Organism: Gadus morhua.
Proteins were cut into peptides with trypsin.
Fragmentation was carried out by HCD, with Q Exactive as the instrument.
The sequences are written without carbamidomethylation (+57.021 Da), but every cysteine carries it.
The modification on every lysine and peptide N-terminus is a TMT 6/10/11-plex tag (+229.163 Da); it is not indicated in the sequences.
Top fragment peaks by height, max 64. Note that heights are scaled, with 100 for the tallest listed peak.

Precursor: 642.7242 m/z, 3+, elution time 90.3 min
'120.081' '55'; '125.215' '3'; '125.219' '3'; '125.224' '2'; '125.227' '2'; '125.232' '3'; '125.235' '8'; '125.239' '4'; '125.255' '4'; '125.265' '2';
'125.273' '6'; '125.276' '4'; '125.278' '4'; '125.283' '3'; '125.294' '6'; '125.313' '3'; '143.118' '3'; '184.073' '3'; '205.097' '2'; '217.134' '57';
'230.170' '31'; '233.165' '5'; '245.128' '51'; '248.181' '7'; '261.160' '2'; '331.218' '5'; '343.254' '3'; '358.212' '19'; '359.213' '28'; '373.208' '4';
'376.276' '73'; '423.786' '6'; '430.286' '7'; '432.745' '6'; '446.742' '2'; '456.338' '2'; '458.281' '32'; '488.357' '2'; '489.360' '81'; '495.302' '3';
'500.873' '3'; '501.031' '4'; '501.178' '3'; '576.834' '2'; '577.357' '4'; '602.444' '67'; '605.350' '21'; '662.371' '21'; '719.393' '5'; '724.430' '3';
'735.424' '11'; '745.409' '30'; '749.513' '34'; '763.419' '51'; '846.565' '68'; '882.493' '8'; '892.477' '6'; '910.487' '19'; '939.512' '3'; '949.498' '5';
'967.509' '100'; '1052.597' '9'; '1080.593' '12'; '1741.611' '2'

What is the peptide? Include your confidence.
* EVFGTFGIPFLLK (0.99)

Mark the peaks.
| m/z | ion |
|---|---|
| 967.51 | b7 |
| 489.36 | y2 |
| 376.28 | y1 |
| 846.57 | y5 |
| 602.44 | y3 |
| 217.13 | int. PF-CO |
| 120.08 | imm(F) |
| 245.13 | int. PF |
| 763.42 | b5 |
| 749.51 | y4 |
| 458.28 | b2 |
| 230.17 | cleaved tag |
| 745.41 | b5-H2O |
| 359.21 | b1 |
| 662.37 | b4 |
| 605.35 | b3 |
| 358.21 | int. IPF |
| 910.49 | b6 |
| 1080.59 | b8 |
| 735.42 | a5 |
| 1052.60 | a8 |
| 882.49 | a6 |
| 430.29 | a2 |
| 892.48 | b6-H2O |
| 423.79 | y5²⁺ |
| 331.22 | a1 |
| 949.50 | b7-H2O |
| 233.17 | int. FL-CO |
| 577.36 | a3 |
| 939.51 | a7 |
| 261.16 | int. FL |
| 205.10 | int. FG |

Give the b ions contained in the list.
b1, b2, b3, b4, b5, b6, b7 and b8.

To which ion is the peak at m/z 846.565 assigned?
At m/z 846.565: y5, corresponding to the last 5 residues (PFLLK), charge 1+.

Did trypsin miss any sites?
Missed sites: 0.